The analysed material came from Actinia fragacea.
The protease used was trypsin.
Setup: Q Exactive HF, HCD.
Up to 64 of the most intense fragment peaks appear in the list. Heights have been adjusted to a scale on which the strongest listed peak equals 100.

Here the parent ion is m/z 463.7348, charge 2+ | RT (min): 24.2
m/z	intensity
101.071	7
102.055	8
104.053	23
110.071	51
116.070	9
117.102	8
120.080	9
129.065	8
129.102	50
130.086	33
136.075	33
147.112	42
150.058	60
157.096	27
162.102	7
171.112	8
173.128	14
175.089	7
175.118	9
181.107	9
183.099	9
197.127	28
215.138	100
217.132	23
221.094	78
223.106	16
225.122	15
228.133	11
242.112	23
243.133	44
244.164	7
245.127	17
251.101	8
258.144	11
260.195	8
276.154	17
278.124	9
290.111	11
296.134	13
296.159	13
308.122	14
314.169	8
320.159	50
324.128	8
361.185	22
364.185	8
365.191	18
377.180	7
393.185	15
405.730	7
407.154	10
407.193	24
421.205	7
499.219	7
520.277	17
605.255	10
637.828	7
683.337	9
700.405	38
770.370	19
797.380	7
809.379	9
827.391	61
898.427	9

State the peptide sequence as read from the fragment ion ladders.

Neutral precursor mass: 925.455 Da, from m/z 463.7348 at charge 2+.

With water plus a proton (19.018) as the starting point, the y ladder from the C-terminus reads:
y1 147.112: +128.094 = K
y2 276.154: +129.042 = E
y? 683.337: +407.183 = a stretch of undetermined residues
y? 770.370: +87.033 = S
y? 827.391: +57.021 = G
Mass difference, last y ion to MH+: 99.07 = V

Take a proton (1.007) as the start and read the b series from the N-terminus:
b? 157.096: +156.089 = possibly R, or G + V
b? 407.193: +250.097 = possibly S + Y
b? 520.277: +113.084 = L/I
Whole peptide (MH+, less water) minus the last b ion: 388.17 = a stretch of undetermined residues

Across the two ladders, b 407.193 to the complement of y 683.337: 163.06 = Y
Across the two ladders, b 520.277 to the complement of y 276.154: 131.04 = M

The matched peptide is VGSYLMEK, calculated mass 925.458 Da. Note that the steps do not separate L from I.

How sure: confident, 99%
Peak labels:
147.11,y_1+
276.15,y_2+
683.34,y_5+
770.37,y_6+
827.39,y_7+
157.10,b_2+
407.19,b_4+
520.28,b_5+
130.09,y_1-NH3+
258.14,y_2-H2O+
377.18,y_6-NH3++
809.38,y_7-H2O+
129.10,a_2+
290.11,int(GSY-H2O)
308.12,int(GSY)
364.19,int(SYL)
421.21,int(GSYL)
102.06,E immonium
104.05,M immonium
136.08,Y immonium